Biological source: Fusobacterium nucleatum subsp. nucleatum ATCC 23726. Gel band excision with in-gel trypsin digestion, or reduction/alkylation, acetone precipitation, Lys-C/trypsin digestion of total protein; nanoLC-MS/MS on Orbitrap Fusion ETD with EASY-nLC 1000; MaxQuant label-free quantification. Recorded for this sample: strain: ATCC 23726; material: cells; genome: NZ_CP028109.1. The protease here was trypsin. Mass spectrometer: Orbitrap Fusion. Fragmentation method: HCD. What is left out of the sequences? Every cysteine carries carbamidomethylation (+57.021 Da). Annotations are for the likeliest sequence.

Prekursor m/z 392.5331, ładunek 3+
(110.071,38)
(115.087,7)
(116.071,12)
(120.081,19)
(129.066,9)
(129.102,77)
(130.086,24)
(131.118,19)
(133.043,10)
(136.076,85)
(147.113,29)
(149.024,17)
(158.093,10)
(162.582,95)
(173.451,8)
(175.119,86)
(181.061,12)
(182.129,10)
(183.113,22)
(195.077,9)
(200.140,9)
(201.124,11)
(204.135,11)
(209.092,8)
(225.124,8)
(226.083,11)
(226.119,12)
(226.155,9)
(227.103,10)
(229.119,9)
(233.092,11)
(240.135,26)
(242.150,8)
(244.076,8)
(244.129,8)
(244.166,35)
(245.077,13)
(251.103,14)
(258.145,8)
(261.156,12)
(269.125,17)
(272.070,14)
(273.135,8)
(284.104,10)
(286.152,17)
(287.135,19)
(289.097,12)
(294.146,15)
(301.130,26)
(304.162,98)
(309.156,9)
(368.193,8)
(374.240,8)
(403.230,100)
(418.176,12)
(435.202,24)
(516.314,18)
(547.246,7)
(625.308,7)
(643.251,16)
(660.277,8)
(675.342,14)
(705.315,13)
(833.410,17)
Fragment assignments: 175.119: y1; 304.162: y2; 403.230: y3; 516.314: y4; 258.145: b2; 418.176: b3; 660.277: b5; 158.093: y1-NH3; 286.152: y2-H2O; 287.135: y2-NH3; 240.135: b2-H2O; 643.251: b5-NH3; 133.043: immonium C(cam)
Top candidate: KECQNLVER
How sure: confident
Other candidates: none
Mods: only the fixed ones; Elemental formula: C47H82N16O17S; Precursor mass error: +0.9 ppm; Share of listed intensity explained: 32%; Backbone bonds with an ion: 6 of 8; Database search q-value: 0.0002; Protein match: Phosphoenolpyruvate-protein phosphotransferase (ptsP, D5RFR8); Position in protein: 546-554; Observed mass: 1174.577 Da; Residues the ladder does not order: K1-E2, Q4-N5